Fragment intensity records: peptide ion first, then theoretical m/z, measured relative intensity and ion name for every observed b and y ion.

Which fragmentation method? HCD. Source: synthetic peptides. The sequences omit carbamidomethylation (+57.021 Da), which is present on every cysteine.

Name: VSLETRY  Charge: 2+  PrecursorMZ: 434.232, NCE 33
182.0812,9 = y1
187.1077,16 = b2
338.1823,2 = y2
341.1819,1 = y5 2+
439.2299,43 = y3
568.2725,47 = y4
681.3566,60 = y5
768.3887,100 = y6

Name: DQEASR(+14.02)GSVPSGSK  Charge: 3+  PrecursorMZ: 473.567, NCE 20
238.1292,6 = y5 2+
244.0928,21 = b2
351.1643,1 = b6 2+
373.1354,4 = b3
423.1910,1 = b8 2+
444.1725,1 = b4
444.7485,1 = y9 2+
472.7253,1 = b9 2+
475.2511,14 = y5
488.2645,9 = y10 2+
523.7831,32 = y11 2+
574.3195,1 = y6
588.3044,100 = y12 2+
718.3730,2 = y8

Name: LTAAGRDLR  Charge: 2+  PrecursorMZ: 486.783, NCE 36
175.1190,18 = y1
215.1390,6 = b2
288.2030,100 = y2
344.1985,1 = y6 2+
379.7170,2 = y7 2+
403.2299,2 = y3
430.2408,6 = y8 2+
570.3358,5 = b6
685.3628,57 = b7
687.3896,2 = y6
758.4268,3 = y7
798.4468,2 = b8
859.4744,2 = y8